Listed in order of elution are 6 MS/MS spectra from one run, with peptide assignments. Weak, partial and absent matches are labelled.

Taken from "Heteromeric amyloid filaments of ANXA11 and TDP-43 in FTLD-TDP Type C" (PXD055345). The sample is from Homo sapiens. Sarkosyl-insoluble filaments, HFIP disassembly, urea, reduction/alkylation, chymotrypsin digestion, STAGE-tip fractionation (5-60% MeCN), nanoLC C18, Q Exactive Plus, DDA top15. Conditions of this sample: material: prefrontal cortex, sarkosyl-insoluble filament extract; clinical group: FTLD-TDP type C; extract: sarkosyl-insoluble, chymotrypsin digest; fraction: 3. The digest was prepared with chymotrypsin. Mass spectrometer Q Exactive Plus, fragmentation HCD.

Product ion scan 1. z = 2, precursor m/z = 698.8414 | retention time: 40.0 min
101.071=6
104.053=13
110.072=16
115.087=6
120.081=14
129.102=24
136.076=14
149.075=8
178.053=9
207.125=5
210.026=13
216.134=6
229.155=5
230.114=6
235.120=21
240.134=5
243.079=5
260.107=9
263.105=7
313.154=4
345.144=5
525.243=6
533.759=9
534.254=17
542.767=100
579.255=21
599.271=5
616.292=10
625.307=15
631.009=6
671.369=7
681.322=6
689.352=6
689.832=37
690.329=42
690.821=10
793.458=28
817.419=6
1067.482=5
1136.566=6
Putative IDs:
#1 MQSKQTIPHYY isolated at M+1 [50%]
Observed mass: 1395.668 Da (M+1 peak)
Identified fragments: 101.071 = imm(Q); 104.053 = imm(M); 110.072 = imm(H); 136.076 = imm(Y); 243.079 = b2-NH3; 260.107 = b2; 345.144 = y2; 579.255 = y4; 689.832 = precursor-NH3++; 690.329 = precursor-NH3++ 13C; 817.419 = b7; 1136.566 = y9

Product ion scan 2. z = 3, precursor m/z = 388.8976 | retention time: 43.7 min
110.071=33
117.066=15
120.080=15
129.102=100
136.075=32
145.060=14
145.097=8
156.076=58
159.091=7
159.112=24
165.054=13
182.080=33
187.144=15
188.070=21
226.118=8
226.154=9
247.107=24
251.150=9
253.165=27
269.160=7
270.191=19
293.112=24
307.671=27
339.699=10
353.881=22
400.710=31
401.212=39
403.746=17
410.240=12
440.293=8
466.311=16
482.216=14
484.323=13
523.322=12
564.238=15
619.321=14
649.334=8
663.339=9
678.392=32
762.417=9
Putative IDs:
#1 SGTIKPQLAIH [99%]
PTMs: none; Mass error: +4.0 ppm; Bond coverage: 5 of 10; Observed mass: 1163.671 Da; Residues the ladder does not order: S1-G2, T3-I4, P6-A9
Identified fragments: 110.071 = imm(H); 117.066 = a2; 145.060 = b2; 156.076 = y1; 251.150 = y2-H2O; 269.160 = y2; 339.699 = y6++; 403.746 = y7++; 410.240 = int. PQLA; 523.322 = int. PQLAI; 678.392 = y6

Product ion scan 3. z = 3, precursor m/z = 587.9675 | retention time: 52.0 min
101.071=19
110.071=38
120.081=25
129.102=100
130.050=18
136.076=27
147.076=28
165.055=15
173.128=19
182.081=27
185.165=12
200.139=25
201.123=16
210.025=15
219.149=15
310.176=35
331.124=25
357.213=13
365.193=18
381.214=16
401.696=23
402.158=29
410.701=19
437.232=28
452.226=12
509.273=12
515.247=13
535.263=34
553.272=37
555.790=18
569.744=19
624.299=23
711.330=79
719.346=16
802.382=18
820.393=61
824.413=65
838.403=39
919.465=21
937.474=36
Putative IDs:
#1 GGIHSTPSTVLSDQAKY isolated at M+1 [99%]
PTMs: none; Bond coverage: 11 of 16; Observed mass: 1760.881 Da (M+1 peak); Residues the ladder does not order: G1-H4, P7-T9
Identified fragments: 101.071 = imm(Q); 110.071 = imm(H); 136.076 = imm(Y); 147.076 = y2-NH3++; 173.128 = int. TV-CO; 182.081 = y1; 200.139 = a3; 201.123 = int. TV; 310.176 = y2; 331.124 = int. SDQ; 365.193 = b4; 381.214 = y3; 410.701 = b9-H2O++; 452.226 = b5; 509.273 = y4; 535.263 = b6-H2O; 553.272 = b6; 624.299 = y5; 711.330 = y6; 719.346 = b8-H2O; 820.393 = b9-H2O; 824.413 = y7; 838.403 = b9; 919.465 = b10-H2O; 937.474 = b10

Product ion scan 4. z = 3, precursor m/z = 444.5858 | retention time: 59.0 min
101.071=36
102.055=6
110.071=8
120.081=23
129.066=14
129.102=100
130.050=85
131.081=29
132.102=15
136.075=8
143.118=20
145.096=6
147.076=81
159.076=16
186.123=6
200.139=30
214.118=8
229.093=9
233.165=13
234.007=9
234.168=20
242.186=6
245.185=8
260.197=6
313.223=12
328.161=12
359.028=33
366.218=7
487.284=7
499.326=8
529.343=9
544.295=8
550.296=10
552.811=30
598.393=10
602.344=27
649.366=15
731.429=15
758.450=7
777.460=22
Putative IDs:
#1 GAVNNVKVIRDF [90%]
PTMs: none; Mass error: -0.1 ppm; Bond coverage: 5 of 11; Observed mass: 1330.736 Da; Residues the ladder does not order: G1-A2, N4-V6, I9-F12
Identified fragments: 101.071 = a2; 120.081 = imm(F); 129.066 = b2; 200.139 = a3; 328.161 = int. VNN; 544.295 = y9-NH3++; 550.296 = y4; 552.811 = y9++; 602.344 = y10++; 649.366 = y5; 777.460 = y6

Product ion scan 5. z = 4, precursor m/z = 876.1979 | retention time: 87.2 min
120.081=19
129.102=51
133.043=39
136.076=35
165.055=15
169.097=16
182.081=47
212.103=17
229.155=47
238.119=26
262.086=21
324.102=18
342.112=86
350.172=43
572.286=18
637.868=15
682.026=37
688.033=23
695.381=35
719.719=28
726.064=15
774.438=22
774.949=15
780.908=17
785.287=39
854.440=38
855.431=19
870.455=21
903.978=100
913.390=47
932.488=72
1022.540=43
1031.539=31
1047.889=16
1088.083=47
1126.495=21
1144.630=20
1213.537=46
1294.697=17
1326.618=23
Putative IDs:
#1 DGRKIKVKGYEN(deam)GNFVGPTIISNVKPNMTC(cam)Y isolated at M+1 [85%]
PTMs: deamidation on N12 and carbamidomethylation on C30; Bond coverage: 14 of 30; Observed mass: 3500.762 Da (M+1 peak); Residues the ladder does not order: D1-E11, G13-N14, P18-T19, N23-V24, P26-T29
Identified fragments: 120.081 = imm(F); 133.043 = imm(C(cam)); 136.076 = imm(Y); 182.081 = y1; 212.103 = int. PN; 262.086 = int. TC(cam); 324.102 = y2-H2O; 342.112 = y2; 637.868 = b11++; 688.033 = b19+++; 695.381 = b12++; 780.908 = b14++; 785.287 = y6; 854.440 = b15++; 903.978 = b16++; 913.390 = y7; 932.488 = b17++; 1022.540 = b19-H2O++; 1031.539 = b19++; 1088.083 = b20++; 1126.495 = y9; 1144.630 = b21++; 1213.537 = y10; 1294.697 = b24++; 1326.618 = y11

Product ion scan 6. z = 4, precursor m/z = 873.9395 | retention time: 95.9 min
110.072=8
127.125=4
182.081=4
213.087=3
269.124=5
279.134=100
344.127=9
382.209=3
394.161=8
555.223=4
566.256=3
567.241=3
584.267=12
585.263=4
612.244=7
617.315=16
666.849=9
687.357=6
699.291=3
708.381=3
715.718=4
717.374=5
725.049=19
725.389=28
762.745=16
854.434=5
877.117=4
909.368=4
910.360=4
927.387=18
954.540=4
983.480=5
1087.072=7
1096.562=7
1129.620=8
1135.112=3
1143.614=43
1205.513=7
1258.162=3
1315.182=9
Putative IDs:
#1 EIRAPTADEIHVTVGEARNLIPMDPNGLSDPY isolated at M+2 [90%]
PTMs: none; Bond coverage: 13 of 31; Observed mass: 3491.729 Da (M+2 peak); Residues the ladder does not order: E1-D8, V14-N19, P22-D24, P25-S29
Identified fragments: 110.072 = imm(H); 182.081 = y1; 213.087 = int. DP; 269.124 = int. PNG; 279.134 = y2; 344.127 = int. PMD; 382.209 = b3-NH3; 394.161 = y3; 555.223 = int. PMDPN; 584.267 = int. PNGLSD; 612.244 = int. PMDPNG; 617.315 = b11++; 666.849 = b12++; 687.357 = b19+++; 717.374 = b13++; 725.049 = b20+++; 725.389 = b20+++ 13C; 762.745 = b21+++; 854.434 = b8; 877.117 = b24+++; 983.480 = b9; 1087.072 = b20++; 1096.562 = b10; 1135.112 = b21-NH3++; 1143.614 = b21++; 1205.513 = y11; 1315.182 = b24++